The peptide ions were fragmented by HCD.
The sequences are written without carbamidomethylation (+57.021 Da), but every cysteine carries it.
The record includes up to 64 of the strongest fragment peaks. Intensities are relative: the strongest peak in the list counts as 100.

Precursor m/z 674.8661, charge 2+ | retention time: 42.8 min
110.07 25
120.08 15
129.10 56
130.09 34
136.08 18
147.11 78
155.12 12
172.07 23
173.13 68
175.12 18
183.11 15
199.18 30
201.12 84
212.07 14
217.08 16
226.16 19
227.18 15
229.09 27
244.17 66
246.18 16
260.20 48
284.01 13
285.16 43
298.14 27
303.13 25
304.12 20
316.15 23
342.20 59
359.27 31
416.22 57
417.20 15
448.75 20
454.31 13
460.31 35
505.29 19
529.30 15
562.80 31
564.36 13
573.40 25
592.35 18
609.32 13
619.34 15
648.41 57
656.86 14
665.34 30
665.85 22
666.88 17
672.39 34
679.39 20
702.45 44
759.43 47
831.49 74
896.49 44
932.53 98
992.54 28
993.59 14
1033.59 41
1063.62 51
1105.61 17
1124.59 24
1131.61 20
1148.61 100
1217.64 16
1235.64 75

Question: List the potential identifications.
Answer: LSDTTEELTVIK - 99%

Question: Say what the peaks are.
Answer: 129.10: y1-H2O; 130.09: y1-NH3; 147.11: y1; 173.13: a2; 183.11: b2-H2O; 201.12: b2; 217.08: DT internal; 260.20: y2; 298.14: b3-H2O; 304.12: SDT internal; 316.15: b3; 359.27: y3; 417.20: b4; 460.31: y4; 573.40: y5; 609.32: y11-H2O²⁺; 702.45: y6; 831.49: y7; 932.53: y8; 1033.59: y9; 1148.61: y10; 1217.64: y11-H2O; 1235.64: y11

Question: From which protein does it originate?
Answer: Solute carrier family 2, facilitated glucose transporter member 12 (SLC2A12, Q8TD20), residues 243 to 254.

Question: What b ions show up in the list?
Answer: b2, b3 and b4.

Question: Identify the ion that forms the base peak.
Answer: m/z: 1148.61 | Ion: y10 | Description: the last 10 residues (DTTEELTVIK), charge 1+